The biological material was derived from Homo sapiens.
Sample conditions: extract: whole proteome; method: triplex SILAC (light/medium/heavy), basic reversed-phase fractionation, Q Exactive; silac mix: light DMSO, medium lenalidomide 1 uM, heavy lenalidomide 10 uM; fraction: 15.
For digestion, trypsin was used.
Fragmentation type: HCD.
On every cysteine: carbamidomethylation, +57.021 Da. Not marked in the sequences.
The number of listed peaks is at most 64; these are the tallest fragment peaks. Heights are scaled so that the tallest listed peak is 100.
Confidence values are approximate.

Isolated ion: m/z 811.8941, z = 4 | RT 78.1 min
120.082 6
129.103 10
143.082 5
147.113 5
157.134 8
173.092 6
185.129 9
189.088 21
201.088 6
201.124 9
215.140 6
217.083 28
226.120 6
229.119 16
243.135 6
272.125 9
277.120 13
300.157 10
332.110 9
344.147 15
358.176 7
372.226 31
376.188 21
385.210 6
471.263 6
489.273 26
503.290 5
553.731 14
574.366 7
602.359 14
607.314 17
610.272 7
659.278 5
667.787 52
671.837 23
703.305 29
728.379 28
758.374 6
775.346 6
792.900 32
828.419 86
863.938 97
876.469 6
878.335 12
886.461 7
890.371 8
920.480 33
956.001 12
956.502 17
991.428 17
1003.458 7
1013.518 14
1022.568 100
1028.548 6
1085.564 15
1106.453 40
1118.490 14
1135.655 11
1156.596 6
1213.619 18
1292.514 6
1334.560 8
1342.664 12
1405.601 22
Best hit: SEDSTKDDIDLDALAAEIEGAGAAKEQEPQK 99%
Mods: none
Formula: C134H218N36O57
Theoretical neutral mass: 3243.5267 Da
Mass error: +6.4 ppm
Explained intensity: 77%
Taxon: Homo sapiens
Precursor neutral mass: 3243.547 Da
Order not shown by the fragments: S1-E2, S4-D8, E26-E28, P29-Q30
Annotation:
  129.10 y1-H2O
  143.08 int(AA)
  147.11 y1
  157.13 int(AL-CO)
  173.09 int(AE-CO)
  185.13 int(AL)
  189.09 a2
  201.09 int(AE)
  201.12 int(DI-CO)
  215.14 int(EI-CO)
  217.08 b2
  226.12 int(PQ)
  229.12 int(DI)
  243.14 int(EI)
  272.13 int(AAE)
  300.16 int(LDA)
  332.11 b3
  344.15 int(DDI)
  372.23 y3
  385.21 int(LAAE)
  553.73 b10^2
  607.31 y12^2
  610.27 b11^2
  659.28 b12-NH3^2
  667.79 b12^2
  671.84 y13^2
  703.31 b13^2
  728.38 y14^2
  758.37 y6
  792.90 y15^2
  828.42 y16^2
  863.94 y17^2
  878.34 b8
  886.46 y7
  920.48 y18^2
  956.00 y19^2
  956.50 y19^2 isotope
  991.43 b9
  1013.52 y20^2
  1028.55 y9
  1085.56 y10
  1106.45 b10
  1156.60 y11
  1213.62 y12
  1334.56 b12
  1342.66 y13
  1405.60 b13